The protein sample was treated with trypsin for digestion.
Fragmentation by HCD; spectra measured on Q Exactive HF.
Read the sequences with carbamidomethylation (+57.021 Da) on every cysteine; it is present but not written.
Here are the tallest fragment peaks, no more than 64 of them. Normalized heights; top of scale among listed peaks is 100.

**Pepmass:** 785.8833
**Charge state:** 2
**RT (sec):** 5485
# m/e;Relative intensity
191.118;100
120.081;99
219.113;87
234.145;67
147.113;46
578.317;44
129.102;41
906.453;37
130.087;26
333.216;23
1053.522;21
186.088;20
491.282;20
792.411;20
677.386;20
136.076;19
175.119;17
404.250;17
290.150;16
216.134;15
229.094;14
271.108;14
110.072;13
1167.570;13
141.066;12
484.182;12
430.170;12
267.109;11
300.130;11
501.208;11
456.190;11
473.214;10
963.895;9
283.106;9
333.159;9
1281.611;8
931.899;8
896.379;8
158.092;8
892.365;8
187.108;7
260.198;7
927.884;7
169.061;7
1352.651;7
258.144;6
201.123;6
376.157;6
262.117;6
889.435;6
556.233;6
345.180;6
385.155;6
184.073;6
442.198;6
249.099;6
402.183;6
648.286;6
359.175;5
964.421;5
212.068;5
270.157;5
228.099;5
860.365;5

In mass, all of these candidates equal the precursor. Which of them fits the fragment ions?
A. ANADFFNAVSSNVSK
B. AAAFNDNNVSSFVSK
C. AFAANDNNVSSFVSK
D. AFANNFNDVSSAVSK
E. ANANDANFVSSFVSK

Selected: D, AFANNFNDVSSAVSK. Totals of matched b and y ions: 4 for A, 3 for B, 7 for C, 15 for D and 4 for E.

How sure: almost certain
Annotation: Imm-F at 120.081, y1-H2O at 129.102, y1-NH3 at 130.087, y1 at 147.113, AN-CO internal at 158.092, AN internal at 186.088, VS internal at 187.108, a2 at 191.118, y2-H2O at 216.134, b2 at 219.113, NN internal at 229.094, y2 at 234.145, SAV internal at 258.144, NF internal at 262.117, b3 at 290.150, ANN internal at 300.130, FAN internal at 333.159, y3 at 333.216, VSSA internal at 345.180, y4 at 404.250, y5 at 491.282, b5-NH3 at 501.208, y6 at 578.317, b6-NH3 at 648.286, y7 at 677.386, y8 at 792.411, y9-NH3 at 889.435, y9 at 906.453, y10 at 1053.522, y11 at 1167.570, y12 at 1281.611, y13 at 1352.651